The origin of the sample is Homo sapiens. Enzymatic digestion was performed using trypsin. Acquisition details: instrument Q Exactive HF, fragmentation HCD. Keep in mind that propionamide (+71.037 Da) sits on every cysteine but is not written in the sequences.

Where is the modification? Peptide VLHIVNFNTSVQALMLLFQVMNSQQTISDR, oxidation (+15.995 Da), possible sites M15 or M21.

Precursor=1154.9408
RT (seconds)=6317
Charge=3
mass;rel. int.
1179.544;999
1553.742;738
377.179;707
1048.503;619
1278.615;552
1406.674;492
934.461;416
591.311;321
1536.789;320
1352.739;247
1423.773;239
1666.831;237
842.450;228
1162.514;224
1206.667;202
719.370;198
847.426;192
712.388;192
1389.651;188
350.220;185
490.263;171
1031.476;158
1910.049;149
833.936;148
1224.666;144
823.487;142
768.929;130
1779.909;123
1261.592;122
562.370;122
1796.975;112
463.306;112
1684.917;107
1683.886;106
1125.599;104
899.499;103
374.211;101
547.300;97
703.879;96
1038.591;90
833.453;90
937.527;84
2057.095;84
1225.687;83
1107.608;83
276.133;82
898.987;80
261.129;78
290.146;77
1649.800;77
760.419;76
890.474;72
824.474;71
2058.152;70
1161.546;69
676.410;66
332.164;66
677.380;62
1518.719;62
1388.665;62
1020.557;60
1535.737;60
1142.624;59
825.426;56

Assigned site M15: VLHIVNFNTSVQALM[+15.9949]LLFQVMNSQQTISDR. Supporting ion data: y10 at 1179.544, y11 at 1278.615 and y13 at 1553.742. Fit: M15, not M21.

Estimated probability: 0.99
Assigned peaks:
1179.54 y10
1553.74 y13
377.18 y3
1048.50 y9
1278.62 y11
1406.67 y12
934.46 y8
591.31 y5
1352.74 b12
1423.77 b13
1666.83 y14
842.45 b15++
1162.51 y10-NH3
1206.67 b11-H2O
719.37 y6
847.43 y7
712.39 b13++
1389.65 y12-NH3
350.22 b3
490.26 y4
1031.48 y9-NH3
1910.05 b17
833.94 b15-NH3++
1224.67 b11
823.49 b7
768.93 b14++
1779.91 y15
1261.59 y11-NH3
562.37 b5
1796.98 b16
463.31 b4
1683.89 b15
1125.60 b10
374.21 int(LM[+15.9949]L)
703.88 b13-NH3++
1038.59 b9
833.45 b15-H2O++
937.53 b8
1107.61 b10-H2O
276.13 int(FQ)
898.99 b16++
261.13 int(LM[+15.9949])
290.15 y2
1649.80 y14-NH3
760.42 b14-NH3++
1161.55 y10-H2O
676.41 b6
332.16 int(ALM[+15.9949])
1388.67 y12-H2O
1020.56 b9-H2O
1535.74 y13-H2O
1142.62 b20++